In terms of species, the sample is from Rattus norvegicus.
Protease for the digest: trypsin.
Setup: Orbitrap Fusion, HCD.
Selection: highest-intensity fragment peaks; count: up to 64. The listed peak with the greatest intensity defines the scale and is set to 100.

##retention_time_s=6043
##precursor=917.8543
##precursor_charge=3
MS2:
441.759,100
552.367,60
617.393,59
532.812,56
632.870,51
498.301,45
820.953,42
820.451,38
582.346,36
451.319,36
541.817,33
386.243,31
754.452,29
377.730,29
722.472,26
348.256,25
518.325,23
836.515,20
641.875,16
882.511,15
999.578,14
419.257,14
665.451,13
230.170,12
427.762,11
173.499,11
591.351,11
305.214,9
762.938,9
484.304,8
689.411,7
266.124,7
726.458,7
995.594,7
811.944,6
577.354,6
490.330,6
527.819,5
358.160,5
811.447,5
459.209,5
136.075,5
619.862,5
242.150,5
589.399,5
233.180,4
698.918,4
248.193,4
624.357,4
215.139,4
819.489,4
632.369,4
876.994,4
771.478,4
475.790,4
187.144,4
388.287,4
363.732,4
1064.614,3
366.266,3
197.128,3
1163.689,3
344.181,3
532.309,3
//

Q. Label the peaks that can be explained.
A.
441.759: b(5) 2+
552.367: y(2)
617.393: b(3)
532.812: b(7)-H2O 2+
632.870: b(9)-H2O 2+
498.301: b(6) 2+
820.953: b(12) 2+ isotope
820.451: b(12) 2+
582.346: b(8)-H2O 2+
451.319: y(1)
541.817: b(7) 2+
754.452: b(4)
377.730: b(4) 2+
722.472: y(4)
518.325: b(2)
836.515: y(5)
641.875: b(9) 2+
882.511: b(5)
999.578: y(6)
419.257: b(1)
665.451: y(3)
591.351: b(8) 2+
305.214: intact tag
762.938: b(11) 2+
689.411: b(10)-H2O 2+
266.124: internal HQ
726.458: a(4)
995.594: b(6)
811.944: b(12)-NH3 2+
490.330: a(2)
358.160: internal LED
811.447: b(12)-H2O 2+
459.209: internal TLED
136.075: Y immonium
242.150: internal QL
589.399: a(3)
215.139: internal TL
819.489: y(5)-NH3
876.994: b(13) 2+
187.144: internal TL-CO
1064.614: b(7)-H2O
197.128: internal TL-H2O
1163.689: b(8)-H2O
344.181: internal TLE

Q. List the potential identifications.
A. (tmtpro)-NVVHQLSVTLEDLYNGITK(tmtpro) (0.99)